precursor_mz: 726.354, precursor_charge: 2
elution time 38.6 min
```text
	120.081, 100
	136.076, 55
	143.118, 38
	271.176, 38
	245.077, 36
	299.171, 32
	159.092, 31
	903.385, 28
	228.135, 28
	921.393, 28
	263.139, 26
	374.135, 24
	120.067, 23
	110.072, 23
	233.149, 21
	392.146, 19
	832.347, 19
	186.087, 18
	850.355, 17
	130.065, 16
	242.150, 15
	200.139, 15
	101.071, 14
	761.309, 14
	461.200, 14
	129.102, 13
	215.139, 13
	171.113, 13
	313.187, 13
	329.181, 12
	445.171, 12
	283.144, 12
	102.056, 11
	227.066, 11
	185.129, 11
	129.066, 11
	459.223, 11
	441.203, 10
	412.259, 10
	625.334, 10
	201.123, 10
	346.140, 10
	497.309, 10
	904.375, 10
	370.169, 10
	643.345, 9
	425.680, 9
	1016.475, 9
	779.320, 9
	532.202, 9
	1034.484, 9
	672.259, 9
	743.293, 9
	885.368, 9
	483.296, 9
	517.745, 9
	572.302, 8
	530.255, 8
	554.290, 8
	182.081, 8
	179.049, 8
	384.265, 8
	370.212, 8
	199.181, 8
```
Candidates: {"EDFASGTAAALAGGIT": "99%"}
Modifications: none; Formula: C62H98N16O24; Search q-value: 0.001; From protein: Multifunctional protein CAD (CAD, P27708); Position in protein: 1483-1498; Species: Homo sapiens; Neutral mass: 1450.693 Da; Peptide ends: one end was not made by the enzyme; Residues whose order the peaks leave open: E1-D2, A4-A8, A12-G14
Ion assignments: 120.08 = F immonium, 245.08 = b2, 299.17 = int LAGG, 903.39 = b10-H2O, 228.14 = int GGI, 921.39 = b10, 374.14 = b3-H2O, 120.07 = y1, 233.15 = y2, 392.15 = b3, 832.35 = b9-H2O, 186.09 = int AGG, 850.36 = b9, 242.15 = int LAG, 761.31 = b8-H2O, 215.14 = y2-H2O, 313.19 = int ALAG, 329.18 = y4-H2O, 445.17 = b4-H2O, 102.06 = a1, 227.07 = b2-H2O, 1016.48 = b11-H2O, 779.32 = b8, 532.20 = b5-H2O, 1034.48 = b11

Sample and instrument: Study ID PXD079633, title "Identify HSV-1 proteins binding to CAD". Sample from Homo sapiens. Sample details: strain: HEK293T; material: cell lysate; genotype: overexpression of Flag-tagged CAD; treatment: HSV-1 infection. The digest was prepared with trypsin. MS/MS on Q Exactive, fragmentation by HCD.